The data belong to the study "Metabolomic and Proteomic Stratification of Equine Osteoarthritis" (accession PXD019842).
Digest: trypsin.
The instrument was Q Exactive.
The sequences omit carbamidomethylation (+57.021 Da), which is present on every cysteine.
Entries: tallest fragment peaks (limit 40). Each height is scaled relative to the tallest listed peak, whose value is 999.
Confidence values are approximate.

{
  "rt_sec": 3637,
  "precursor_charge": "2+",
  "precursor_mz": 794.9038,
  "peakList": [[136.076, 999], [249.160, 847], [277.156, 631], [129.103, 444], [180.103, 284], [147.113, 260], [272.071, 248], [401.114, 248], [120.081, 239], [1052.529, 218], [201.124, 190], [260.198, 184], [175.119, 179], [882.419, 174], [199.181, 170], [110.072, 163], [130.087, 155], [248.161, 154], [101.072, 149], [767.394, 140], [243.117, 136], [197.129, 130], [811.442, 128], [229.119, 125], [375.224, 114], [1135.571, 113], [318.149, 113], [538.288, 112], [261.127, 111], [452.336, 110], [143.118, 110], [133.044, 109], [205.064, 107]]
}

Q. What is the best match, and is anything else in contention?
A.
- YLIM[+15.9949]GLDGATYDLK [almost certain, 99%]

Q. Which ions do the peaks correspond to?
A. 129.103: y1-H2O, 130.087: y1-NH3, 136.076: Imm-Y, 147.113: y1, 201.124: internal-LD-CO, 205.064: internal-M[+15.9949]G, 229.119: internal-LD, 249.160: a2, 260.198: y2, 261.127: internal-IM[+15.9949], 277.156: b2, 318.149: internal-IM[+15.9949]G, 375.224: y3, 538.288: y4, 767.394: y7, 882.419: y8, 1052.529: y10, 1135.571: y11-CH4SO

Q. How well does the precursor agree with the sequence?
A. theoretical_mz=794.9000; error=+4.8 ppm.